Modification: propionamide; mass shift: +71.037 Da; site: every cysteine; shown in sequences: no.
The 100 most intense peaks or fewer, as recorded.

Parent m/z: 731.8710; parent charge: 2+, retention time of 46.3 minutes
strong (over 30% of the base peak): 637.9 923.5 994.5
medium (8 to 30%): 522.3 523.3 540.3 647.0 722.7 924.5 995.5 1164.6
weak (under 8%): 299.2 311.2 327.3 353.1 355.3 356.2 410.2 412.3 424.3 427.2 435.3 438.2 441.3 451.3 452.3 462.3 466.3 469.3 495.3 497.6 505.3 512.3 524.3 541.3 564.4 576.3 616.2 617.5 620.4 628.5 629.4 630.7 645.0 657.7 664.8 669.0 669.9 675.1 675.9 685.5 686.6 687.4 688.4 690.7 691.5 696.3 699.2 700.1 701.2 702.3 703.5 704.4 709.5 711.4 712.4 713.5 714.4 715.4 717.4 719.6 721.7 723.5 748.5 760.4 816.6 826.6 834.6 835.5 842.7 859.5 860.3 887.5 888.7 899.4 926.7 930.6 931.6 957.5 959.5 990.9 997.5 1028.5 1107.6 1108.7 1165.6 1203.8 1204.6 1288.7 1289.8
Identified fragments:
564.4 → y4+
711.4 → y5+
923.5 → y7+
462.3 → y7++
994.5 → y8+
1107.6 → y9+
1164.6 → y10+
647.0 → y11++
299.2 → b3+
356.2 → b4+
469.3 → b5+
540.3 → b6+
1288.7 → b12+
637.9 → y11-H2O++
452.3 → b5-NH3+
522.3 → b6-H2O+
523.3 → b6-NH3+
441.3 → a5+
512.3 → a6+
722.7 → p-H2O++
524.3 → b6-NH3+ M+1
541.3 → b6+ M+1
712.4 → y5+ M+1
924.5 → y7+ M+1
995.5 → y8+ M+1
1108.7 → y9+ M+1
1165.6 → y10+ M+1
1289.8 → b12+ M+1
Best hit: IGQGLAPDM(ox)EFIR
Confidence in the match: 99%
Mods: oxidation on M9
Calculated mass: 1461.7286 Da
Matched intensity: 69%
Bond coverage: 8 of 12
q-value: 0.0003
Neutral mass: 1461.727 Da
Order not shown by the fragments: I1-G2, P7-D8, E10-I12

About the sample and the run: Differential ultracentrifugation (10 000 S and 100 S), protein extraction, SDS-PAGE with 10 slices per lane, in-gel trypsin digestion, C18 ZipTip cleanup, Easy-nLC II nano-HPLC with LTQ Orbitrap Velos MS/MS. Conditions of this sample: run type: fraction series; organism: Methanosaeta and Candidatus Velamenicoccus archaeovorus (enrichment culture); material: cells; medium: methanogenic medium with limonene as carbon source; extract: 10 000 S pellet (10kS cells); fraction: gel slice 10. enzyme=trypsin. The fragmentation method was CID, and the measurements were made on LTQ Orbitrap Velos. The fragment scans are low resolution (about ±0.5 m/z).